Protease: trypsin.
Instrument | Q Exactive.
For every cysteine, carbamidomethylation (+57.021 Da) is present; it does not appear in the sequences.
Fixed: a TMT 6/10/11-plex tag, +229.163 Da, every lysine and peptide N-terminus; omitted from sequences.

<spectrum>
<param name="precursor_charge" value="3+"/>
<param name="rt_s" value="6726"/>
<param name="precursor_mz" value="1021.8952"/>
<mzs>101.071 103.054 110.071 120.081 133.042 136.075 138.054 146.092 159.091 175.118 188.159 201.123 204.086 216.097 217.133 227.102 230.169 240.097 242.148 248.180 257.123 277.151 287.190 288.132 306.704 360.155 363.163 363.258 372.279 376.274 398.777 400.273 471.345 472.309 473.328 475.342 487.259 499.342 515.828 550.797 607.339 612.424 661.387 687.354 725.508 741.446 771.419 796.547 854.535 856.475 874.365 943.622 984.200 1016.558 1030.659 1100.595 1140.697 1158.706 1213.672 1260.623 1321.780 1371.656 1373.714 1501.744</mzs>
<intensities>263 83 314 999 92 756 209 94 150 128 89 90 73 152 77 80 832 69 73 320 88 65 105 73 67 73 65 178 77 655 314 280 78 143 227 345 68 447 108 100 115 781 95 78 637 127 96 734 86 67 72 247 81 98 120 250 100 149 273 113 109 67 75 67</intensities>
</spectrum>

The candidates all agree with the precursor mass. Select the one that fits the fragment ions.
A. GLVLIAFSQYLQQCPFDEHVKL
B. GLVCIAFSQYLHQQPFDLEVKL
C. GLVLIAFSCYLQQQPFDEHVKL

A fits best. b and y ions matched: 15 for A, 3 for B and 11 for C.

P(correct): 0.99
Assigned peaks: 101.071 (immonium Q), 110.071 (immonium H), 120.081 (immonium F), 133.042 (immonium C(cam)), 136.075 (immonium Y), 216.097 (int(SQ)), 230.169 (tag ion), 242.148 (int(LQ)), 257.123 (int(QQ)), 277.151 (int(YL)), 287.190 (b1), 360.155 (int(PFD)), 363.163 (int(FSQ)), 372.279 (a2), 400.273 (b2), 471.345 (a3), 499.342 (b3), 607.339 (y8^2), 612.424 (b4), 687.354 (y9^2), 725.508 (b5), 796.547 (b6), 854.535 (y5), 943.622 (b7), 1140.697 (b9-H2O), 1158.706 (b9), 1213.672 (y8), 1321.780 (b10), 1373.714 (y9), 1501.744 (y10)